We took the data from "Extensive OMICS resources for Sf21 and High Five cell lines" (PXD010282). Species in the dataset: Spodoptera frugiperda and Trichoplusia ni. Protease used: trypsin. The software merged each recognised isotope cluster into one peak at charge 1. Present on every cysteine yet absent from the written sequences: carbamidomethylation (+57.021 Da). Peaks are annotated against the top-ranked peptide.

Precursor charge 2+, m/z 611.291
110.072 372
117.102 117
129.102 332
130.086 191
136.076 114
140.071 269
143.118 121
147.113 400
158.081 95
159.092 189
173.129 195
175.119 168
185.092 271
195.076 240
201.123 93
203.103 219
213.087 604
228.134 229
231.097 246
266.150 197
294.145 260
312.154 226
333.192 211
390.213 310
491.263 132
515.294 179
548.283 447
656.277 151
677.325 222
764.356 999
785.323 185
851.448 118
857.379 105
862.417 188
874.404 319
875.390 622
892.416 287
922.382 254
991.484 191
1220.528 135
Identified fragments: 147.113 = y1 +K, 333.192 = y2 +W, 390.213 = y3 +G, 491.263 = y4 +T, 548.283 = y5 +G, 677.325 = y6 +E, 764.356 = y7 +S, 892.416 = y8 +Q, 991.484 = y9 +V, 231.097 = b2 +ET, 129.102 = y1-H2O, 130.086 = y1-NH3, 874.404 = y8-H2O, 875.390 = y8-NH3, 213.087 = b2-H2O, 312.154 = b3-H2O, 203.103 = a2, 173.129 = int. TV-CO, 201.123 = int. TV, 228.134 = int. VQ, 159.092 = immonium W
Top candidate: ETVQSEGTGWK (almost certain)
Mods: none
Theoretical neutral mass: 1220.5673 Da
Cleavages seen: 9 of 10